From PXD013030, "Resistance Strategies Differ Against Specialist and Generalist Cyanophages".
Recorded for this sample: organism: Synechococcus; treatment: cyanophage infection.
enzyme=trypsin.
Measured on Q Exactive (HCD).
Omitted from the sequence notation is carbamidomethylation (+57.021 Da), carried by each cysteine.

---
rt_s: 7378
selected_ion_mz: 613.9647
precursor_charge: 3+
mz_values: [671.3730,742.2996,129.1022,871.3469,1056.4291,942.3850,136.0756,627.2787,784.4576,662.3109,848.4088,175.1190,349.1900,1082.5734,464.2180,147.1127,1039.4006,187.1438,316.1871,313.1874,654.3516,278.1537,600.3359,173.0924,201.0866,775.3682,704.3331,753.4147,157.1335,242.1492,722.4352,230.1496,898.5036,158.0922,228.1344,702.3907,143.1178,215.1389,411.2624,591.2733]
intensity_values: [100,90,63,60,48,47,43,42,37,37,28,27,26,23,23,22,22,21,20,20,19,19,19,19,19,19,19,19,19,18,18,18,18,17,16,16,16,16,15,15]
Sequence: TKLQEAINAEDYDAMK
Match probability: 99%
Runners-up: none in contention
Share of listed intensity explained: 69%
Bonds covered: 12 of 15
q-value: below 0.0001
Observed mass: 1838.872 Da
Order not shown by the fragments: T1-K2, L3-E5
Assignments: 147.1127 -> y1; 278.1537 -> y2; 349.1900 -> y3; 464.2180 -> y4; 627.2787 -> y5; 742.2996 -> y6; 871.3469 -> y7; 942.3850 -> y8; 1056.4291 -> y9; 230.1496 -> b2; 600.3359 -> b5; 671.3730 -> b6; 784.4576 -> b7; 898.5036 -> b8; 129.1022 -> y1-H2O; 1039.4006 -> y9-NH3; 654.3516 -> b6-NH3; 173.0924 -> internal-EA-CO; 201.0866 -> internal-EA; 228.1344 -> internal-IN; 242.1492 -> internal-LQ; 136.0756 -> imm Y